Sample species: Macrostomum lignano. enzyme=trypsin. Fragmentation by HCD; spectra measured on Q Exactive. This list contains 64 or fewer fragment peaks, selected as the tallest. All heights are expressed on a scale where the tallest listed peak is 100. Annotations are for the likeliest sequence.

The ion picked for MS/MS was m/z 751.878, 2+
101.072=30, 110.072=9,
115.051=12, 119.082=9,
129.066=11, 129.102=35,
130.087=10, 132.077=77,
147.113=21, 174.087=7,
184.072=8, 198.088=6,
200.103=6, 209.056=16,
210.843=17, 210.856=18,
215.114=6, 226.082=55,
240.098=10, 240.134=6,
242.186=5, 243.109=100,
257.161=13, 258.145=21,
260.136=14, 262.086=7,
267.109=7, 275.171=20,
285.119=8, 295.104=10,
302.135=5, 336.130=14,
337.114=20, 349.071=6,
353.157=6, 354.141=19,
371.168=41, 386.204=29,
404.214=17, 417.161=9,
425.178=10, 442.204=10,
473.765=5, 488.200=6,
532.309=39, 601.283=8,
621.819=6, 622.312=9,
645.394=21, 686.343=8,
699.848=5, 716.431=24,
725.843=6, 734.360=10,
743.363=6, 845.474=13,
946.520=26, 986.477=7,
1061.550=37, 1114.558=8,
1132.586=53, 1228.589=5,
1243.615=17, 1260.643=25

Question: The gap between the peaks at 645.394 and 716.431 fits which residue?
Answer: The step is 71.037; alanine (A) has residue mass 71.037 and matches it.

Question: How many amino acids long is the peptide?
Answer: It contains 13 residues.

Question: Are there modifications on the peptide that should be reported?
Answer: No modifications to list.

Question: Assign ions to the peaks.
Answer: 147.113 y1 +K | 275.171 y2 +Q | 404.214 y3 +E | 532.309 y4 +K | 645.394 y5 +L | 716.431 y6 +A | 845.474 y7 +E | 946.520 y8 +T | 473.765 y8 2+ | 1061.550 y9 +D | 1132.586 y10 +A | 1260.643 y11 +Q | 243.109 b2 +NQ | 371.168 b3 +Q | 442.204 b4 +A | 1228.589 b11 | 129.102 y1-H2O | 130.087 y1-NH3 | 257.161 y2-H2O | 258.145 y2-NH3 | 386.204 y3-H2O | 1243.615 y11-NH3 | 621.819 y11-H2O 2+ | 622.312 y11-NH3 2+ | 686.343 y12-NH3 2+ | 226.082 b2-NH3 | 353.157 b3-H2O | 354.141 b3-NH3 | 425.178 b4-NH3 | 215.114 a2 | 743.363 precursor-NH3 2+ | 200.103 internal QA | 242.186 internal LK | 302.135 internal TEA | 417.161 internal ADTE | 101.072 immonium Q

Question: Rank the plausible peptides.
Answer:
#1 NQQADTEALKEQK	99%

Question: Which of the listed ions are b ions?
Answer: b2, b3, b4 and b11.

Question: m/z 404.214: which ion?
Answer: The ion y3 accounts for m/z 404.214: the last 3 residues (EQK), charge 1+.

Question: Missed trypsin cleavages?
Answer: Yes: after K10 (1 in all).

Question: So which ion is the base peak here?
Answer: The ion at m/z 243.109 is b2, corresponding to the first 2 residues (NQ), charge 1+.